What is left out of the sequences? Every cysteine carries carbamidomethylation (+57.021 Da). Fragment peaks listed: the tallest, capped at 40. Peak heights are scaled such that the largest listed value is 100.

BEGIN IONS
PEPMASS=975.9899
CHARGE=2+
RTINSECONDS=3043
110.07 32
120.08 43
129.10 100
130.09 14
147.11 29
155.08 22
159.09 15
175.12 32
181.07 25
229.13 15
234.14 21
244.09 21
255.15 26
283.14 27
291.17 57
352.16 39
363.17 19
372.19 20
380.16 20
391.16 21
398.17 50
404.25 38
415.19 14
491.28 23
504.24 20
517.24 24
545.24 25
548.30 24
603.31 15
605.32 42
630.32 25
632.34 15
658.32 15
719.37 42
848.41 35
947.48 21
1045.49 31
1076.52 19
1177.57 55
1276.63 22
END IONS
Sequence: [+43.0058]-KGADFLVTEVENGGSLGSK
Reliability: almost certain
Other possibilities: none
Modified residues: carbamylation on the N-terminus; Monoisotopic mass: 1949.9694 Da; Intensity explained: 67%; Backbone bonds with an ion: 15 of 18; Protein match: Pyruvate kinase PKM (PKM, P14618); Protein positions: 188-206; Taxon: Homo sapiens; Order not shown by the fragments: K1-G2, A3-D4, F5-L6
Fragment matches: F immonium (120.08), y1-H2O (129.10), y1-NH3 (130.09), y1 (147.11), b2 (229.13), y2 (234.14), EN internal (244.09), b3-NH3 (283.14), y3 (291.17), GADF internal (391.16), b4-NH3 (398.17), y4 (404.25), b4 (415.19), y5 (491.28), b5-NH3 (545.24), y6 (548.30), y7 (605.32), b6-NH3 (658.32), y8 (719.37), y9 (848.41), y10 (947.48), y11 (1076.52), y12 (1177.57), y13 (1276.63)

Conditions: The sample material stems from Homo sapiens. Experimental condition: clinical group: histologically normal; time: adult; material: monocytes; extract: basic reversed-phase peptide fractionation; method: basic reversed-phase fractionation, LTQ Orbitrap Velos; fraction: 02. MS2 fragmentation method: HCD.